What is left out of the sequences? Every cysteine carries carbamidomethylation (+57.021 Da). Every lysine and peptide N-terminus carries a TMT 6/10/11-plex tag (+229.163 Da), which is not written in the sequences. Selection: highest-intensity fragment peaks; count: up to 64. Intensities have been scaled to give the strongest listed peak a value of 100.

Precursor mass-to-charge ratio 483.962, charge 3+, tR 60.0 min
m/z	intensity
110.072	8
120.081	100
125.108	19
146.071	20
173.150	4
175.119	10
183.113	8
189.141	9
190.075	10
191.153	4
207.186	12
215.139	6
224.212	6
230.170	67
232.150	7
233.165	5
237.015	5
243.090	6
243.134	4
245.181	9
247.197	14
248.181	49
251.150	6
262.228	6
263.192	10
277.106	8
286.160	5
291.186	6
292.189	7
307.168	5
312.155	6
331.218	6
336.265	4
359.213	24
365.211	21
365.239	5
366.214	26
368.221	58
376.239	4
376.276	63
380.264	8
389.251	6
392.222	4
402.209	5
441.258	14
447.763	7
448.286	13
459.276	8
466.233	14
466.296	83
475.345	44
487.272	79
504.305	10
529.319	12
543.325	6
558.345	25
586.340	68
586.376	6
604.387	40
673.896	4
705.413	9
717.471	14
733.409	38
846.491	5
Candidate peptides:
* EQVFLEVK (0.99)
Formula: C62[13C]8H114N12[15N]2O18
Calculated mass: 1448.8645 Da
Intensity explained: 52%
Bonds covered: 7 of 7
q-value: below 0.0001
Order not shown by the fragments: none
Matched peaks:
m/z 120.081: immonium F
m/z 487.272: b2
m/z 586.340: b3
m/z 230.170: whole tag
m/z 376.276: y1
m/z 475.345: y2
m/z 604.387: y3
m/z 733.409: b4
m/z 558.345: a3
m/z 359.213: b1
m/z 717.471: y4
m/z 705.413: a4
m/z 459.276: a2
m/z 586.376: y3-H2O
m/z 331.218: a1
m/z 215.139: internal-LE-CO
m/z 846.491: b5
m/z 243.134: internal-LE

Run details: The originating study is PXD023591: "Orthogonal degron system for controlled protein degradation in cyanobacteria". The sample was prepared from Synechococcus elongatus PCC 7942 = FACHB-805. Experimental condition: strain: PCC 7942; method: TMT labelling, nanoLC-MS/MS Q Exactive HF-X, HCD DDA; mixed conditions: uninduced, 2 h induced, 4 h induced degron system (3 replicates each). The protein sample was treated with trypsin for digestion.